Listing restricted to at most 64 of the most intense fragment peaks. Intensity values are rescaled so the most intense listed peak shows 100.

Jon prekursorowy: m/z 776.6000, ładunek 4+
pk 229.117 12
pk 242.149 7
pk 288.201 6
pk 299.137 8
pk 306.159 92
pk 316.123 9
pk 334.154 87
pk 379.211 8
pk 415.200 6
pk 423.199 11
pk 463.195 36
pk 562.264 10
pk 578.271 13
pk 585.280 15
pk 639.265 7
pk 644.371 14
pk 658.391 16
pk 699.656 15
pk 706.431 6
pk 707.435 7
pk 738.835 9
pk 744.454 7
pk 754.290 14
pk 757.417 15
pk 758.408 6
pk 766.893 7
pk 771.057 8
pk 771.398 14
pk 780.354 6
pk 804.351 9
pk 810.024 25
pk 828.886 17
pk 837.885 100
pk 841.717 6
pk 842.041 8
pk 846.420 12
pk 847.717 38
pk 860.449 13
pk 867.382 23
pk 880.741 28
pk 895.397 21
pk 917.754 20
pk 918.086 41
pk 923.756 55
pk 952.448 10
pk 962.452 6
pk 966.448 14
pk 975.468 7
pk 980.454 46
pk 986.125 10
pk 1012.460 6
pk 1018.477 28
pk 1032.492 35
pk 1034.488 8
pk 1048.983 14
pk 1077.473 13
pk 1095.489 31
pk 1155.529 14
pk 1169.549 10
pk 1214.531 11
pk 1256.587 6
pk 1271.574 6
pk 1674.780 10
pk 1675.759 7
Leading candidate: FWEVISDEHGIDPTGSYHGDSDLQLER via the M+1 peak (moderate, 65%) or FWEVISDEHGIDPTGTYHGDSDLQLDR via the M+1 peak (very low, 25%)
Observed mass: 3102.371 Da (M+1 peak)
Annotated peaks, assuming the first: 229.117 EV internal, 242.149 LQ internal, 306.159 a2, 334.154 b2, 423.199 HGID internal, 463.195 b3, 562.264 b4, 585.280 y10++, 658.391 y5, 699.656 y19+++, 738.835 y13++, 780.354 y14-H2O++, 810.024 y22+++, 828.886 y15-H2O++, 837.885 y15++, 847.717 y23+++, 860.449 y7, 880.741 y24+++, 895.397 y16++, 923.756 y25+++, 975.468 y8, 980.454 y18++, 1032.492 y9, 1048.983 y19++, 1169.549 y10, 1214.531 y22++, 1674.780 y15

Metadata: Source species: Homo sapiens. Conditions of this sample: material: glioblastoma cell line cells. How were the ions fragmented? By HCD.